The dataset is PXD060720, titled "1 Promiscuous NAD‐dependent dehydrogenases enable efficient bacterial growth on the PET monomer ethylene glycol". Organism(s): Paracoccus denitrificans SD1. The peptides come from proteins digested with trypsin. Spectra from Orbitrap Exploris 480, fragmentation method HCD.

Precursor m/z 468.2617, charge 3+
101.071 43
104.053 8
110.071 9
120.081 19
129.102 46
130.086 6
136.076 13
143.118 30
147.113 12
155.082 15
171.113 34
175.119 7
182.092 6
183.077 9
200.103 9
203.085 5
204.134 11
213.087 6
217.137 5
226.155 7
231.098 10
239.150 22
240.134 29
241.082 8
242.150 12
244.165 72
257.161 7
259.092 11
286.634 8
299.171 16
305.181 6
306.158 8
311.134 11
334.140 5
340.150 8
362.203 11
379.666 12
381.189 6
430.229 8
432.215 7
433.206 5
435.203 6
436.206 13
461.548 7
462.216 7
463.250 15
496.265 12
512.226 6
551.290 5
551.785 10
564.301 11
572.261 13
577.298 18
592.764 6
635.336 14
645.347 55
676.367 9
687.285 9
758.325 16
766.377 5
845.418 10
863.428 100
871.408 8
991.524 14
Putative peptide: IGLQKPMATTGTGK (very strong)
Modified residues: none
Monoisotopic mass: 1401.7650 Da
Precursor mass error: -1.2 ppm
Intensity explained: 51%
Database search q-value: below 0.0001
Taxon: Paracoccus denitrificans
Measured neutral mass: 1401.763 Da
Stretches of unproven order: L3-Q4
Matched peaks:
147.113	y1
204.134	y2
305.181	y3
362.203	y4
463.250	y5
564.301	y6
635.336	y7
766.377	y8
863.428	y9
432.215	y9++
991.524	y10
496.265	y10++
645.347	y13++
171.113	b2
129.102	y1-H2O
130.086	y1-NH3
845.418	y9-H2O
551.290	y11-H2O++
551.785	y11-NH3++
143.118	a2
299.171	GLQ internal
101.071	imm. Q
104.053	imm. M